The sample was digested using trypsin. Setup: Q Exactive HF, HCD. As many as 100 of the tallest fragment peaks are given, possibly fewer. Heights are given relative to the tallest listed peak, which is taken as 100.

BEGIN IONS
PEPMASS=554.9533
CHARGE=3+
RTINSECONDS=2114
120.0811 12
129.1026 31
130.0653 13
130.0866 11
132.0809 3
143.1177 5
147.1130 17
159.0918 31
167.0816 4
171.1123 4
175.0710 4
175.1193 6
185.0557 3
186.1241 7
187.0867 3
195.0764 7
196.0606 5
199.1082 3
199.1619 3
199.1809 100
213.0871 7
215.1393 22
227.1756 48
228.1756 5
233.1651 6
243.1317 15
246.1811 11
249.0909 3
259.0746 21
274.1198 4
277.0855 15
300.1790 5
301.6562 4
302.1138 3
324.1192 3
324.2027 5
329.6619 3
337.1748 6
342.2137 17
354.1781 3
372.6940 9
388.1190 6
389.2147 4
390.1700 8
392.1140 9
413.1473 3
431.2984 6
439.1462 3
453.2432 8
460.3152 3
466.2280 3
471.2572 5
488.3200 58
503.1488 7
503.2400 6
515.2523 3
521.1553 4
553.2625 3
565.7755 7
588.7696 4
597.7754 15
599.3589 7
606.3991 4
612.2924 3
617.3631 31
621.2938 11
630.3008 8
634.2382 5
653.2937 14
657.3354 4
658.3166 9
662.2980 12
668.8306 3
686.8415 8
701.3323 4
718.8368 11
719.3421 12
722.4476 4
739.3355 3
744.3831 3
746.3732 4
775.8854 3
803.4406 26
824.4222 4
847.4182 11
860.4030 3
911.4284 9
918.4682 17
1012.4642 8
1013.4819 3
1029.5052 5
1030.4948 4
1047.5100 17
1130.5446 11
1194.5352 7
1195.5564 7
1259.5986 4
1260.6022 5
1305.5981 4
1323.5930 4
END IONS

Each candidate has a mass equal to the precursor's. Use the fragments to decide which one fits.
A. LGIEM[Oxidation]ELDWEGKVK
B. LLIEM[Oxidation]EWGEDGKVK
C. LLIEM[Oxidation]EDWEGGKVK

Best fit: C

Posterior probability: 0.99
Annotation:
ion	m/z
y1-H2O	129.1026
y1-NH3	130.0866
y1	147.1130
imm. W	159.0918
internal GK	186.1241
a2	199.1809
internal IE-CO	215.1393
b2	227.1756
internal IE	243.1317
y2	246.1811
internal EM[Oxidation]-CO	249.0909
internal EM[Oxidation]-H2O	259.0746
internal DW-CO	274.1198
internal EM[Oxidation]	277.0855
y6-H2O(2+)	300.1790
internal DW	302.1138
internal GGKV	342.2137
internal IEM[Oxidation]	390.1700
internal M[Oxidation]ED	392.1140
y4	431.2984
y5	488.3200
y9-H2O(2+)	515.2523
internal EM[Oxidation]ED	521.1553
y10-CH4SO(2+)	565.7755
y10-H2O(2+)	588.7696
y10(2+)	597.7754
y6-H2O	599.3589
y6	617.3631
y11-CH4SO(2+)	630.3008
y11-H2O(2+)	653.2937
y11(2+)	662.2980
y12-CH4SO(2+)	686.8415
y12(2+)	718.8368
y12(2+)+i	719.3421
y7	803.4406
b7	860.4030
y8	918.4682
y9-H2O	1029.5052
y9-NH3	1030.4948
y9	1047.5100
y10-CH4SO	1130.5446
y10	1194.5352
y11-CH4SO	1259.5986
y11-CH4SO+i	1260.6022
y11	1323.5930
Probably co-isolated: HLDHVAALFPGDVDR/3 at m/z 554.62, with y1 175.1193, y3 389.2147, b4 503.2400, y6 658.3166, b7 744.3831